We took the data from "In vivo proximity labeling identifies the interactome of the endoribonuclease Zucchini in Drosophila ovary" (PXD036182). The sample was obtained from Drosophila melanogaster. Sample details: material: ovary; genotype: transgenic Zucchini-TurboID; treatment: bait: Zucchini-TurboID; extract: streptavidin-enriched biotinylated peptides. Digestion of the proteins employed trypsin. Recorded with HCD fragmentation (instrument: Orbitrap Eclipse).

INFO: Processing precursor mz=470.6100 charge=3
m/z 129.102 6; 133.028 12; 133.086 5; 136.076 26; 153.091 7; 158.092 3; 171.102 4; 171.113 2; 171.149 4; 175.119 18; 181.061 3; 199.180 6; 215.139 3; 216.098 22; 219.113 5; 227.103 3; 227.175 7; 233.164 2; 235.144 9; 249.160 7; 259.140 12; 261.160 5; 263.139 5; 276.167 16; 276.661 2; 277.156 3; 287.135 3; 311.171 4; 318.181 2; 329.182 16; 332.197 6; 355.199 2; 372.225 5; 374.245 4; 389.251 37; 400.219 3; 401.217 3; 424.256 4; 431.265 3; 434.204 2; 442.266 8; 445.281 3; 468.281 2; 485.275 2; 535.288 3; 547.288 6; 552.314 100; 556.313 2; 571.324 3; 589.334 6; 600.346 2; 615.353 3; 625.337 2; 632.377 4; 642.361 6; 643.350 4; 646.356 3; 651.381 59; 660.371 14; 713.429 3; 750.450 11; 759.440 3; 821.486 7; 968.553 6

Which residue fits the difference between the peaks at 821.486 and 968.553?
The gap equals 147.067 and corresponds to phenylalanine (F), which has a residue mass of 147.068.

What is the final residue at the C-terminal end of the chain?
Arginine, R.

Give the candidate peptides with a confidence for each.
1. SQILFAVVYLTR (0.99)

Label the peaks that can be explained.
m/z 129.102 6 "unassigned"; 133.028 12 "unassigned"; 133.086 5 "unassigned"; 136.076 26 "Imm-Y"; 153.091 7 "unassigned"; 158.092 3 "y1-NH3"; 171.102 4 "unassigned"; 171.113 2 "int AV"; 171.149 4 "unassigned"; 175.119 18 "y1"; 181.061 3 "unassigned"; 199.180 6 "int IL-CO"; 215.139 3 "int LT"; 216.098 22 "b2"; 219.113 5 "int FA"; 227.103 3 "unassigned"; 227.175 7 "int IL"; 233.164 2 "int LF-CO"; 235.144 9 "int VY-CO"; 249.160 7 "int YL-CO"; 259.140 12 "y2-NH3"; 261.160 5 "int LF"; 263.139 5 "int VY"; 276.167 16 "y2"; 276.661 2 "y4^2"; 277.156 3 "int YL"; 287.135 3 "unassigned"; 311.171 4 "b3-H2O"; 318.181 2 "int FAV"; 329.182 16 "b3"; 332.197 6 "int LFA"; 355.199 2 "unassigned"; 372.225 5 "y3-NH3"; 374.245 4 "int ILF"; 389.251 37 "y3"; 400.219 3 "unassigned"; 401.217 3 "unassigned"; 424.256 4 "b4-H2O"; 431.265 3 "int LFAV"; 434.204 2 "unassigned"; 442.266 8 "b4"; 445.281 3 "int ILFA"; 468.281 2 "unassigned"; 485.275 2 "unassigned"; 535.288 3 "y4-NH3"; 547.288 6 "unassigned"; 552.314 100 "y4"; 556.313 2 "unassigned"; 571.324 3 "b5-H2O"; 589.334 6 "b5"; 600.346 2 "unassigned"; 615.353 3 "unassigned"; 625.337 2 "unassigned"; 632.377 4 "a6"; 642.361 6 "b6-H2O"; 643.350 4 "b6-NH3"; 646.356 3 "unassigned"; 651.381 59 "y5"; 660.371 14 "b6"; 713.429 3 "unassigned"; 750.450 11 "y6"; 759.440 3 "b7"; 821.486 7 "y7"; 968.553 6 "y8"

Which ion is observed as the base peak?
That peak, m/z 552.314, is y4: the last 4 residues (YLTR), charge 1+.

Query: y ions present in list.
y1, y2, y3, y4, y5, y6, y7 and y8.